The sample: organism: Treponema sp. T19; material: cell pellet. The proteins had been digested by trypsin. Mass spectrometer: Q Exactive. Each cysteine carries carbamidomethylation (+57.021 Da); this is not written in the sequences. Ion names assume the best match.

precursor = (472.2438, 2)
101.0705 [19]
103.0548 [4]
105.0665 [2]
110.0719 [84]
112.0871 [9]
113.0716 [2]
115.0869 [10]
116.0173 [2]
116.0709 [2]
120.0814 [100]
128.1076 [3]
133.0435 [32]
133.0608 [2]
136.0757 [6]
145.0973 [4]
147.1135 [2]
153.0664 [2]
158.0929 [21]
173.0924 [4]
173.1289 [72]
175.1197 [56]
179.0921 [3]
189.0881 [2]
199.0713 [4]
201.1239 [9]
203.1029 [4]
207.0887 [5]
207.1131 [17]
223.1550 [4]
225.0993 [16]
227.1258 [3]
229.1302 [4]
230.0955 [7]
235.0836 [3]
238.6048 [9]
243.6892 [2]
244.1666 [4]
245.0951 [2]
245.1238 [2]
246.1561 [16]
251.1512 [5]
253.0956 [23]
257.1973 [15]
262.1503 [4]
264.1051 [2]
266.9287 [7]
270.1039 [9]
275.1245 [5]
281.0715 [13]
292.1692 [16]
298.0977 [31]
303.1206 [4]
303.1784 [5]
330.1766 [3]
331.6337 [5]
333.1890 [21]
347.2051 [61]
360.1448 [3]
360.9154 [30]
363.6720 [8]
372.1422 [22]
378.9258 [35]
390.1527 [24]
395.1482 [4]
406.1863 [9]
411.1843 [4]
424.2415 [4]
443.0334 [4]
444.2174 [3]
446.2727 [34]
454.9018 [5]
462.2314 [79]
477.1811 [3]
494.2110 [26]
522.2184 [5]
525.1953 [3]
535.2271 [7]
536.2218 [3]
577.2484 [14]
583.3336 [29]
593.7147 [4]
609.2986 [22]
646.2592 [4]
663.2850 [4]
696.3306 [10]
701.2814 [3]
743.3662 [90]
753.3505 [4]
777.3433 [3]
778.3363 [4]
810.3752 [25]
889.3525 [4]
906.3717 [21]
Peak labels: y1 175.1197, y2 262.1503, y3 333.1890, y4 446.2727, y5 583.3336, y5++ 292.1692, y6 743.3662, b2 201.1239, y1-NH3 158.0929, y2-NH3 245.1238, y6-NH3++ 363.6720, a2 173.1289, int CHL 411.1843, imm H 110.0719, imm R-NH3 112.0871, imm C(cam) 133.0435
Interpretation: TVCHLASR (0.99)
Modified residues: only the fixed ones
Molecular formula: C38H66N14O12S
Calculated mass: 942.4705 Da
Mass error: +2.7 ppm
Explained intensity: 37%
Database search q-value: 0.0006
Protein: Methyltransferase type 12 domain-containing protein (HMPREF9195_01600, A0AA87NQD5)
Neutral mass: 942.473 Da
Order taken from the database: T1-V2
Looks chimeric with: DHHSQGGSFDTAR/3 at m/z 472.21, with y2 246.1561, b2 253.0956, y3 347.2051, b3 390.1527, y4 462.2314, y5 609.2986, y6 696.3306, y7 753.3505, y8 810.3752